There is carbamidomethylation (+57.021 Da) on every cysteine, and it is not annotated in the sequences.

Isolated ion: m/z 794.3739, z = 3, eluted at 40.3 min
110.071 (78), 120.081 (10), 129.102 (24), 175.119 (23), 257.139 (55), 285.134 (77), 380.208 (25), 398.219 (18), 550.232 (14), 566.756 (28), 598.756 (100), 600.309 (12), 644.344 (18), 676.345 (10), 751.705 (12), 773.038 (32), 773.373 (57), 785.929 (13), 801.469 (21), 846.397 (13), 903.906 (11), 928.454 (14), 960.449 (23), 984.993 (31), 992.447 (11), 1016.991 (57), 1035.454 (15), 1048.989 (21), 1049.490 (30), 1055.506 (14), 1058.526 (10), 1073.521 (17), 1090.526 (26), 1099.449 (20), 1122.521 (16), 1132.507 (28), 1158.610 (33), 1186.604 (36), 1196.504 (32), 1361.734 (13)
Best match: HFILDECDKM(+15.99)LEQLDM(+15.99)RR
Conf.: good
Not ruled out: nothing close
Chemical formula: C99H161N29O33S3; Calculated mass: 2380.0974 Da; Explained intensity: 53%; Bond coverage: 5 of 17; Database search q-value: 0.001; Order taken from the database: L4-D8, K9-R17
Peak labels: 175.119 y(1), 676.345 y(10)^2, 992.447 y(15)^2, 1048.989 y(16)^2, 1122.521 y(17)^2, 285.134 b(2), 398.219 b(3), 644.344 y(10)-64^2, 960.449 y(15)-64^2, 1016.991 y(16)-64^2, 1090.526 y(17)-64^2, 380.208 b(3)-18, 257.139 a(2), 773.038 p-64^3, 110.071 Imm-H, 120.081 Imm-F, 773.373 p-64^3 M+1, 1049.490 y(16)^2 M+1

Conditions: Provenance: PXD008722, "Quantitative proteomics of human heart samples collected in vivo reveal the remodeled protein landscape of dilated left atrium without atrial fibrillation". The analysed material came from Homo sapiens. Experimental condition: material: right atrium biopsy; clinical group: mitral valve regurgitation; fraction: 12. For digestion, trypsin was used. Acquisition details: instrument Q Exactive, fragmentation HCD.